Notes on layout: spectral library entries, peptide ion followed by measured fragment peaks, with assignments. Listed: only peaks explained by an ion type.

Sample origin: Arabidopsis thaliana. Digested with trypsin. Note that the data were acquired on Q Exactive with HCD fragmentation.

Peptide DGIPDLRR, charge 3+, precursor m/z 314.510
145.0607 47 a2
155.0450 39 b2-H2O
158.0915 16 y1-NH3
173.0553 33 b2
175.1185 201 y1
213.0863 52 int. PD
214.1431 74 y3-NH3++
219.4656 40 y5+++
222.6550 950 y3++
258.1454 22 a3
270.1914 17 int. LR
280.1693 60 y4++
320.1825 96 y5-NH3++
328.6945 999 y5++
385.2359 45 y6++
413.7494 46 y7++
427.2775 23 y3-NH3
444.3027 19 y3
542.3038 51 y4-NH3
559.3337 26 y4
639.3511 17 y5-NH3
656.3766 21 y5
Match probability: 0.99

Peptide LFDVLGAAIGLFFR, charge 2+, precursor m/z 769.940
120.0807 220 imm. F
171.1124 27 int. LG
175.1188 97 y1
185.1642 50 int. VL-CO
187.1069 88 int. DV-CO
213.1598 47 int. VL
215.1022 54 int. DV
233.1643 228 a2
242.1484 33 int. LGA
261.1590 156 b2
263.1021 57 int. FD
322.1863 37 y2
328.1866 82 int. DVL
362.1703 114 int. FDV
376.1857 590 b3
447.2598 169 a4
469.2539 68 y3
475.2547 133 b4
582.3395 40 y4
639.3602 251 y5
716.3900 32 b7
752.4462 174 y6
787.4324 28 b8
823.4802 270 y7
894.5162 171 y8
951.5379 999 y9
1064.6227 568 y10
1163.6935 85 y11
1278.7181 187 y12
Match probability: 0.99

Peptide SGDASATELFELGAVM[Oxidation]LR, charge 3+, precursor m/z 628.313
120.0807 999 imm. F
143.1182 56 int. LG-CO
145.0606 84 b2
171.1120 76 int. LG
175.1188 140 y1
242.1498 182 int. LGA
249.1238 62 int. FE-CO
260.0875 177 b3
277.1177 143 int. FE
288.2038 59 y2
331.1264 72 b4
435.2392 140 y3
470.3119 95 y4-CH4SO
534.3071 213 y4
541.3470 109 y5-CH4SO
598.3676 597 y6-CH4SO
605.3428 193 y5
662.3644 987 y6
701.2726 124 b8-H2O
775.4488 262 y7
814.3522 109 b9-H2O
832.3667 152 b9
904.4916 177 y8
961.4305 57 b10-H2O
979.4429 54 b10
1051.5586 84 y9
1090.4773 63 b11-H2O
Match probability: 0.99

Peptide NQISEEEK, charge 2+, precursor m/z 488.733
129.1024 230 y1-H2O
130.0867 102 y1-NH3
147.1128 207 y1
201.1219 61 int. IS
217.0810 65 int. SE
226.0820 377 b2-NH3
231.0966 48 int. EE-CO
243.1083 598 b2
258.1445 155 y2-H2O
259.0926 41 int. EE
276.1558 251 y2
339.1663 44 b3-NH3
346.1242 77 int. SEE
356.1920 78 b3
387.1863 170 y3-H2O
405.1986 153 y3
422.7044 85 y7-H2O++
475.1634 59 int. SEEE
516.2287 75 y4-H2O
534.2397 174 y4
603.2563 62 y5-H2O
621.2724 999 y5
716.3419 41 y6-H2O
734.3557 931 y6
Match probability: 0.99

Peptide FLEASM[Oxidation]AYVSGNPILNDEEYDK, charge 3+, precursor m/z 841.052
120.0809 392 imm. F
127.0504 58 int. SG-H2O
129.1023 95 y1-H2O
136.0755 351 imm. Y
145.0603 65 int. SG
147.1125 106 y1
183.1488 510 int. PI-CO
187.1072 66 int. VS
200.1395 118 int. LN-CO
211.1438 170 int. PI
228.1342 115 int. LN
233.1644 529 a2
235.1077 71 int. AY
243.1341 61 int. LE
259.1032 211 int. SGN
261.1593 321 b2
262.1371 128 y2
306.1115 62 int. ASM[Oxidation]
390.2007 93 b3
425.2026 171 y3
469.1779 61 int. SM[Oxidation]AY
554.2454 102 y4
618.2919 490 y10++
683.2890 171 y5
766.3424 256 b7
798.3124 195 y6
895.3340 57 y7-NH3
911.3956 74 b8-H2O
912.3517 611 y7
929.4096 203 b8
1007.4308 58 y8-H2O
1008.4165 79 y8-NH3
1025.4406 999 y8
1028.4756 149 b9
1138.5206 165 y9
1235.5767 668 y10
1286.5679 140 b12
1493.6608 90 y13
Match probability: 0.99

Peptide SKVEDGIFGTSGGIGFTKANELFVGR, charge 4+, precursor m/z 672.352
120.0807 999 imm. F
175.1183 222 y1
201.1226 173 int. VE-CO
216.1342 136 b2
229.1174 143 int. VE
230.1495 97 int. TK
232.1404 124 y2
286.1386 90 int. DGI
288.1342 224 int. FGT-H2O
301.1862 100 int. TKA
306.1438 104 int. FGT
331.2081 123 y3
419.2286 99 int. IFGT
478.2769 238 y4
517.2962 112 y9++
567.8143 130 y10++
574.3382 246 y5-NH3
591.3612 165 y5
616.2900 130 b6
641.3503 185 y11++
669.8610 698 y12++
726.3964 82 y13++
729.3761 273 b7
754.9118 232 y14++
755.4133 274 y14++ 13C
783.4240 371 y15++
783.9241 407 y15++ 13C
826.9402 311 y16++
834.4427 268 y7
876.4406 82 b8
877.4568 122 y17++
896.9633 90 y18-H2O++
905.4844 371 y8
905.9734 178 y18++
933.4647 112 b9
970.9999 114 y19-NH3++
1033.5746 133 y9
1134.6255 135 y10
1235.5812 117 b13
1338.6975 77 y12
Match probability: 0.99